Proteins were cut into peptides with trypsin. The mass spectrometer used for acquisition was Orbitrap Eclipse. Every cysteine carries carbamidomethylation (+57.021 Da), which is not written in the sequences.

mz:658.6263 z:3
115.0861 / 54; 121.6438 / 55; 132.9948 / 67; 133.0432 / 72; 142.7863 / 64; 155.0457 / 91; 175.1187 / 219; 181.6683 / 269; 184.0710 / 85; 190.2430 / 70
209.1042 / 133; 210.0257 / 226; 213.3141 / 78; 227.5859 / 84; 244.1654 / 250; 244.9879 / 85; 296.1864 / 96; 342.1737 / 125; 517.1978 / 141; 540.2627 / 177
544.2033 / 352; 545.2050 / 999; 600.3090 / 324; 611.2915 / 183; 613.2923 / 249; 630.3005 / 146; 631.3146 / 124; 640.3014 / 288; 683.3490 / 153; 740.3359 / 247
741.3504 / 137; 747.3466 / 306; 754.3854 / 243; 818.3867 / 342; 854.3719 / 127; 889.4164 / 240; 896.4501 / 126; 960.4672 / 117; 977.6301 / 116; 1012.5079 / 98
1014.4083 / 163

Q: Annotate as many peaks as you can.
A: 818.3867 y(8) | 600.3090 y(6) | 747.3466 y(7) | 244.1654 y(2) | 740.3359 b(7) | 754.3854 y(8)-CH4SO | 889.4164 y(9) | 611.2915 b(6) | 540.2627 b(5) | 1014.4083 b(10) | 683.3490 y(7)-CH4SO | 209.1042 b(2) | 854.3719 b(9) | 960.4672 y(10) | 133.0432 immonium C(cam)

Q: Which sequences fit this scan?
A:
  AHTVMAEGGCAAAM[+15.9949]GNANPK | near certain

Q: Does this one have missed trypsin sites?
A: No missed sites.

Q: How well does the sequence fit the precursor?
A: The m/z calculates to 658.6257, so the error is +0.9 ppm.

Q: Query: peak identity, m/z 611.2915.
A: The signal at m/z 611.2915 corresponds to b(6), namely the first 6 residues (AHTVMA), charge 1+.

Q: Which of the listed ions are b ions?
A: b2, b5, b6, b7, b9 and b10.